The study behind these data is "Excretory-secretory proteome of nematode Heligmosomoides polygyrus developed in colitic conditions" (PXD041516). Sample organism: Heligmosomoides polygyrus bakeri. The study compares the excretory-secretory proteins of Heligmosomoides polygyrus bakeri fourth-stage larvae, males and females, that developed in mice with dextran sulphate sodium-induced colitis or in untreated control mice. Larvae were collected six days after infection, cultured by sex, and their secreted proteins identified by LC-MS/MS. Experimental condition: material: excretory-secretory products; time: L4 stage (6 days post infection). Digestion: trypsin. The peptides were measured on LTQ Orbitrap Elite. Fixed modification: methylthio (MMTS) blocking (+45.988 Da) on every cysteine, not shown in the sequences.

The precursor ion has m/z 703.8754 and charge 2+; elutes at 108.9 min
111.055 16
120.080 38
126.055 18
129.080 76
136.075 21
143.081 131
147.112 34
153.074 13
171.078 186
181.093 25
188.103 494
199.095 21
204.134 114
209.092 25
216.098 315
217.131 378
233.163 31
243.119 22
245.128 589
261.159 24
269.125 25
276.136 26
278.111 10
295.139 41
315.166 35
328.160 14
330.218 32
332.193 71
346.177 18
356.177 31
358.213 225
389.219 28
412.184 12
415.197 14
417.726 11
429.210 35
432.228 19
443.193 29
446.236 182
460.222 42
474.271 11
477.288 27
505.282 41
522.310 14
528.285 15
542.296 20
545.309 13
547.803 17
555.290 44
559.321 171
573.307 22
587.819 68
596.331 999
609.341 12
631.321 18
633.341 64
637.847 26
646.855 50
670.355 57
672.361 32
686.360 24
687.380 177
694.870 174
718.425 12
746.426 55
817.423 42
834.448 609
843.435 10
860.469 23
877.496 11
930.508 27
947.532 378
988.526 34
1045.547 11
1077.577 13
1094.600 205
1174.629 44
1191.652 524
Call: NTPFIFQLNQGK, 0.99
Chemical formula: C65H99N17O18
Monoisotopic mass: 1405.7354 Da
Protein match: peptidylprolyl isomerase (HPBE_LOCUS598, A0A183F358)
Protein positions: 195-206
Neutral mass: 1405.736 Da
Order not fixed by the main ion series: none
Fragment assignments: F immonium 120.080, y1 147.112, a2 188.103, y2 204.134, b2 216.098, internal PF 245.128, internal FI 261.159, internal FQ 276.136, b3-H2O 295.139, y3-NH3 315.166, y3 332.193, internal TPF 346.177, internal PFI 358.213, internal IFQ 389.219, y7(2+) 417.726, y4-NH3 429.210, a4 432.228, b4-NH3 443.193, y4 446.236, b4 460.222, y8(2+) 474.271, internal PFIF 505.282, y5-NH3 542.296, a5 545.309, y9(2+) 547.803, b5-H2O 555.290, y5 559.321, b5 573.307, y10-NH3(2+) 587.819, y10(2+) 596.331, internal PFIFQ 633.341, y11-H2O(2+) 637.847, y11(2+) 646.855, y6-NH3 670.355, y6 687.380, precursor-H2O(2+) 694.870, internal PFIFQL 746.426, y7-NH3 817.423, y7 834.448, y8-NH3 930.508, y8 947.532, y9-NH3 1077.577, y9 1094.600, y10-NH3 1174.629, y10 1191.652